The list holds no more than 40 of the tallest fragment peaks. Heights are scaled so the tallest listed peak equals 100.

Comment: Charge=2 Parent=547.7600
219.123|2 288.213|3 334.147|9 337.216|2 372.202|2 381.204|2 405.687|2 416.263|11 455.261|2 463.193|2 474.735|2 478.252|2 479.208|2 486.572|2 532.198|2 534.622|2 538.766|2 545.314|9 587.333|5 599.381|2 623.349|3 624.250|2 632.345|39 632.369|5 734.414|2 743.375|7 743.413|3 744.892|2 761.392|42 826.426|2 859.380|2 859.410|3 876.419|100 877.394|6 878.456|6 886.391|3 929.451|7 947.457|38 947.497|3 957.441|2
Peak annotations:
- 876.419: y7
- 761.392: y6
- 632.345: y5
- 947.457: y8
- 334.147: b3
- 545.314: y4
- 929.451: y8-18
- 743.375: y6-18
- 463.193: b4
- 538.766: parent-18(2+)
Suggested sequence: FADESEQIR, near certain
Bond coverage: 5 of 8
Observed mass: 1093.505 Da
Order not fixed by the main ion series: E6-R9

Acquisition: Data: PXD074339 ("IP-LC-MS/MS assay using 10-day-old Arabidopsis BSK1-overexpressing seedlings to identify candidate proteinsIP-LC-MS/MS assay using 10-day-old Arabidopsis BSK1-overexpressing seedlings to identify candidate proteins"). Material from Arabidopsis thaliana was analysed. Seedling proteins extracted in sucrose/Tris buffer, anti-GFP magnetic bead immunoprecipitation, DTT reduction, iodoacetamide alkylation, trypsin digestion; Easy-nLC 1200 coupled to timsTOF Pro LC-MS/MS. Experimental condition: material: seedlings; time: 10 days; extract: anti-GFP immunoprecipitation. Proteins were subjected to digestion with trypsin. Spectra were acquired by CID fragmentation; the instrument was timsTOF Pro.